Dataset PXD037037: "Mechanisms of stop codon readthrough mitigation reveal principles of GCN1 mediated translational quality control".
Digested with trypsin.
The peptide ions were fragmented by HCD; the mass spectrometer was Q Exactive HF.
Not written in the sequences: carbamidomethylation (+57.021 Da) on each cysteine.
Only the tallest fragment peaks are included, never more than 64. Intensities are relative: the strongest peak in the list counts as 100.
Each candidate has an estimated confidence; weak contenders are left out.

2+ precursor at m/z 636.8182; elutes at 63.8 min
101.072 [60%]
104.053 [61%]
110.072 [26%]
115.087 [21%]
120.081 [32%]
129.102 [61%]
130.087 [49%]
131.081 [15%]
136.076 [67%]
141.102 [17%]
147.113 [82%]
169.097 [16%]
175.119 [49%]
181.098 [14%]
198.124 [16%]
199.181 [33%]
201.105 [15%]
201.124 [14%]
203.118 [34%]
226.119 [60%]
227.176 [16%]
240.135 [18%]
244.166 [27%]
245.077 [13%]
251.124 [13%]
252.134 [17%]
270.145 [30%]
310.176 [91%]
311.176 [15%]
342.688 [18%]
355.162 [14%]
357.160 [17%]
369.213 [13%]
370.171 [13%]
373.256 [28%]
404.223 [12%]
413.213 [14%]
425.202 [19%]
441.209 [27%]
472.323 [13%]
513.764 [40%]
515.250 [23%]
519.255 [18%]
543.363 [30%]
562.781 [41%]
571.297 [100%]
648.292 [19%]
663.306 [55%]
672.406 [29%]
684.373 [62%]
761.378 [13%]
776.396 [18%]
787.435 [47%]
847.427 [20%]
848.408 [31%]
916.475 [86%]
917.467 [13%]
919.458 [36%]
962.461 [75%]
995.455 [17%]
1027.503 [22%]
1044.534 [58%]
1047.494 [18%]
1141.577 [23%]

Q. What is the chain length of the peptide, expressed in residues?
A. It has 11 residues.

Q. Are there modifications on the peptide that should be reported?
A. No, none to report.

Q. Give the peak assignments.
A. 175.119 (y1 +R) | 373.256 (y3 +VV) | 472.323 (y4 +V) | 543.363 (y5 +A) | 672.406 (y6 +E) | 787.435 (y7 +D) | 916.475 (y8 +E) | 1044.534 (y9 +Q) | 1141.577 (y10 +P) | 571.297 (y10^2+) | 357.160 (b3 +MPQ) | 1027.503 (y9-NH3) | 513.764 (y9-H2O^2+) | 562.781 (y10-NH3^2+) | 201.105 (a2) | 355.162 (int. PQE) | 101.072 (Q immonium) | 104.053 (M immonium)

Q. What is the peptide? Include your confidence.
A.
1. MPQEDEAVVVR (prob. 99%)
Further peaks fit a co-eluting peptide: ILQASLEDTQR (2+), giving 227.176 (b2) | 404.223 (y3) | 519.255 (y4) | 648.292 (y5) | 761.378 (y6) | 848.408 (y7)